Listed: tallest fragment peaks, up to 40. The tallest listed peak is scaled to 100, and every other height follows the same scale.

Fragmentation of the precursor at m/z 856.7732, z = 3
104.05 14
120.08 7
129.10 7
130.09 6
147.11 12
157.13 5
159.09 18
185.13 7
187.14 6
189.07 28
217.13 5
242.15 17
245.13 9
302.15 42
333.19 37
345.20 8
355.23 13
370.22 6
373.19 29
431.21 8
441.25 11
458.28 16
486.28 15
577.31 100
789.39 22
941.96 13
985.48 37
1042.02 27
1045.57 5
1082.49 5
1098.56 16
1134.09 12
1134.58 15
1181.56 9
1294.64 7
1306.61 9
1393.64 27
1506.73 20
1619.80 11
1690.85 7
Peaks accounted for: M immonium = 104.05; F immonium = 120.08; y1-H2O = 129.10; y1-NH3 = 130.09; y1 = 147.11; internal LA-CO = 157.13; W immonium = 159.09; internal LA = 185.13; b2 = 189.07; internal PF-CO = 217.13; internal GLA = 242.15; internal PF = 245.13; b3 = 302.15; y2 = 333.19; a4 = 345.20; internal GLAL = 355.23; b4 = 373.19; internal PFW = 431.21; a5 = 458.28; b5 = 486.28; y4 = 577.31; y6 = 789.39; y15(2+) = 941.96; y16(2+) = 985.48; y17(2+) = 1042.02; y18(2+) = 1098.56; y19(2+) = 1134.09
Proposed sequence: MGLALISGYNLFRDEVPDPFWK
How sure: 0.90
Not ruled out: none close
Mods: none
Calculated monoisotopic mass: 2567.2883 Da
Backbone bonds with an ion: 10 of 21
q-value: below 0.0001
Taxon: Mus musculus
Order not shown by the fragments: M1-G2, G8-V16, P17-D18, P19-F20

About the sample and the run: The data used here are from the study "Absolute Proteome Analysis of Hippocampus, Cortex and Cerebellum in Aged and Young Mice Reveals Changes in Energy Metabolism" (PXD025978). The sample originates from Mus musculus. Proteolytic enzyme: trypsin. These are HCD spectra acquired on Q Exactive HF.